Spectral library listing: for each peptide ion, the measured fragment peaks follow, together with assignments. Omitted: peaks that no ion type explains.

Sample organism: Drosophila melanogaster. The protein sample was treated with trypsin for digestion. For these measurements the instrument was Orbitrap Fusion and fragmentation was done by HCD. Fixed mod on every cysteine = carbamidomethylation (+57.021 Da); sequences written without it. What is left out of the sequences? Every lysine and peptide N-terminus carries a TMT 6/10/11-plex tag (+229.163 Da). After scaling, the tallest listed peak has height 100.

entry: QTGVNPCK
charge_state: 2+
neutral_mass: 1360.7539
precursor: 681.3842
mz_values: [230.169,330.234,358.227,376.276,516.297,536.307,587.370,615.368,633.357,672.869,701.415,729.409,730.375,747.401,903.487,1004.536]
intensity_values: [100,25,44,28,22,10,20,22,86,17,15,47,14,35,15,26]
label: ["intact tag","a_1","b_1","y_1","b_3","y_2","a_4","b_4","y_3","parent-NH3++","a_5","b_5","y_4-NH3","y_4","y_6","y_7"]
Certainty: secure, 99%

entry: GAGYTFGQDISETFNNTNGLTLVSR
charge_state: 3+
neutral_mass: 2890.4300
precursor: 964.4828
mz_values: [120.081,136.076,175.119,186.087,201.123,230.170,262.150,301.113,358.229,361.219,448.182,474.304,550.319,575.351,578.314,651.365,661.351,679.360,745.457,808.417,826.430,859.498,883.452,960.547,1011.512,1074.588,1126.536,1188.635,1239.618,1652.827]
intensity_values: [96,19,26,15,15,23,53,21,13,23,18,17,20,29,47,15,25,95,39,13,53,19,33,18,21,23,100,25,16,14]
label: ["F immonium","Y immonium","y_1","int(GQ)","int(IS)","intact tag","y_2","int(GQD)","b_2","y_3","int(FGQD)","y_4","a_4","y_5","b_4","a_5","b_5-H2O","b_5","y_7","b_6-H2O","b_6","y_8","b_7","y_9","b_8","y_10","b_9","y_11","b_10","y_15"]
Certainty: secure, 99%

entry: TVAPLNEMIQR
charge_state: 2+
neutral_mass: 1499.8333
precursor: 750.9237
mz_values: [175.119,230.170,244.093,286.150,303.177,303.222,325.186,331.217,402.292,430.286,454.229,473.328,501.323,547.302,585.269,698.354,711.459,773.361,790.389,825.502,954.545,983.497,1000.524,1071.560,1085.585,1170.627]
intensity_values: [73,92,20,21,11,36,22,87,19,69,32,17,100,37,24,11,31,12,12,24,52,15,92,63,29,54]
label: ["y_1","intact tag","int(NE)","y_2-NH3","y_2","a_1","int(PLN)","b_1","a_2","b_2","int(PLNE)","a_3","b_3","y_4","int(PLNEM)","int(PLNEMI)","b_5","y_6-NH3","y_6","b_6","b_7","y_8-NH3","y_8","y_9","b_8","y_10"]
Certainty: secure, 99%

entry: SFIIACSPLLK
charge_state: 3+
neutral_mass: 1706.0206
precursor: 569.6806
mz_values: [120.081,133.043,230.170,376.275,464.272,489.360,577.354,602.444,690.438,699.495]
intensity_values: [28,39,36,56,52,77,100,33,62,42]
label: ["F immonium","C(cam) immonium","intact tag","y_1","b_2","y_2","b_3","y_3","b_4","y_4"]
Certainty: secure, 99%

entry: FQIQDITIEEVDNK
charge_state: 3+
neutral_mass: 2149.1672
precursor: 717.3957
mz_values: [120.081,187.144,197.128,215.139,230.170,242.150,243.134,244.092,259.092,357.176,376.275,377.239,490.318,505.296,590.386,605.346,618.381,704.414,746.438,833.455,861.465,962.496,974.546,1057.586,1075.593]
intensity_values: [22,22,10,17,79,8,12,14,7,8,39,10,42,48,10,52,47,26,37,17,100,19,23,40,27]
label: ["F immonium","int(IT-CO)","int(IT-H2O)","int(IT)","intact tag","int(QI)","int(IE)","int(QD)","int(EE)","int(IQD)","y_1","b_1","y_2","b_2","a_3","y_3","b_3","y_4","b_4","y_5","b_5","y_6","b_6","b_7-H2O","b_7"]
Certainty: secure, 99%

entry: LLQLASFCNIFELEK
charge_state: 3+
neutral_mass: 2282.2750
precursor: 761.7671
mz_values: [120.081,230.170,275.081,376.275,456.339,505.320,584.397,618.404,747.446,768.519,837.541,894.513]
intensity_values: [100,46,14,55,18,37,34,13,14,18,13,31]
label: ["F immonium","intact tag","int(CN)","y_1","b_2","y_2","b_3","y_3","y_4","b_5","b_6-H2O","y_5"]
Certainty: secure, 99%